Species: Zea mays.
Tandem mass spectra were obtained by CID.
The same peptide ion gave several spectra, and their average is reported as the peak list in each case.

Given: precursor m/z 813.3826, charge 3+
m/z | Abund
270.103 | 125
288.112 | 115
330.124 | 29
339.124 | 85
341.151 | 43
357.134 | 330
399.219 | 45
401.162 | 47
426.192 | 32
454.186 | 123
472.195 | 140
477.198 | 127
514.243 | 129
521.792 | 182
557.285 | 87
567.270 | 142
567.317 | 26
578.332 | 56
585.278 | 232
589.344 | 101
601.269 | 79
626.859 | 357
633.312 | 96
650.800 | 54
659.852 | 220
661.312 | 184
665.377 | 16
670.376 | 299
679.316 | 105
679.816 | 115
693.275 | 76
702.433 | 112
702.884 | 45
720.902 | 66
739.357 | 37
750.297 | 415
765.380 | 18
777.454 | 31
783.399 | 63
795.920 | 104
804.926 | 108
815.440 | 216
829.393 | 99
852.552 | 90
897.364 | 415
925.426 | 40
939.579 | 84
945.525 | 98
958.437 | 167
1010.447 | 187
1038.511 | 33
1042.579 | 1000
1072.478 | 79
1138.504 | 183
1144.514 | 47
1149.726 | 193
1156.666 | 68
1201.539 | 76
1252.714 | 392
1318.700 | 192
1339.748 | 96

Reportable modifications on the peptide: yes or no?
Yes, it is modified: carbamidomethylation on C20.

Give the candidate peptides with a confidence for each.
SPTDLFPAEWGVGAIFGEEC[Carbamidomethyl]QK
Confidence: almost certain
Other contenders: -

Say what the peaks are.
b4 (401.16); b5 (514.24); a6 (633.31); b6 (661.31); y5 (693.28); y6 (750.30); b8 (829.39); y7 (897.36); b9 (958.44); y8 (1010.45); y10 (1138.50); b10 (1144.51); b11 (1201.54)

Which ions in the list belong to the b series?
b4, b5, b6, b8, b9, b10 and b11.

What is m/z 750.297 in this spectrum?
The identity of the m/z 750.297 peak is y6: the last 6 residues (GEECQK), charge 1+.

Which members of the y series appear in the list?
y5, y6, y7, y8 and y10.